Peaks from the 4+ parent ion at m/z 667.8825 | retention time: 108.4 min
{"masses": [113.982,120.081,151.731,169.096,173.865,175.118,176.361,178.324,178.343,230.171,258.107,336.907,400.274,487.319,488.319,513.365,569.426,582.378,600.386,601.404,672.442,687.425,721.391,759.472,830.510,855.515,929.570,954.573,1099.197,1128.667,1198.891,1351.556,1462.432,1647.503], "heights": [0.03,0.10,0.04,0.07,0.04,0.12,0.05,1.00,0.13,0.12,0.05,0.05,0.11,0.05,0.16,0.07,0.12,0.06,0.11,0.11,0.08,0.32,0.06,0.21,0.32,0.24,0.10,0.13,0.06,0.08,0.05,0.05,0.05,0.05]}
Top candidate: (tmt)-AVLSSPAVTEQEVAQVASAILSLR, probability 99%
Modified residues: a TMT 6/10/11-plex tag on the N-terminus | Theoretical neutral mass: 2667.5010 Da | Cleavages seen: 14 of 23 | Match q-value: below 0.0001
Peak labels:
175.118,y1
488.319,y4
601.404,y5
672.442,y6
759.472,y7
830.510,y8
929.570,y9
1128.667,y11
400.274,b2
513.365,b3
600.386,b4
687.425,b5
855.515,b7
954.573,b8
582.378,b4-H2O
169.096,PA internal
258.107,EQ internal
230.171,whole tag

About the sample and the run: Sample origin: Homo sapiens. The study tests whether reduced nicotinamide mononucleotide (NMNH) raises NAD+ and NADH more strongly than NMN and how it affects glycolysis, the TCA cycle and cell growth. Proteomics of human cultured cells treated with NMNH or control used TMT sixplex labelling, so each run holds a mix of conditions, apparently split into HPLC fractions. Experimental condition: material: cultured cells. Proteins were subjected to digestion with trypsin. Recorded with HCD fragmentation (instrument: Orbitrap Fusion Lumos).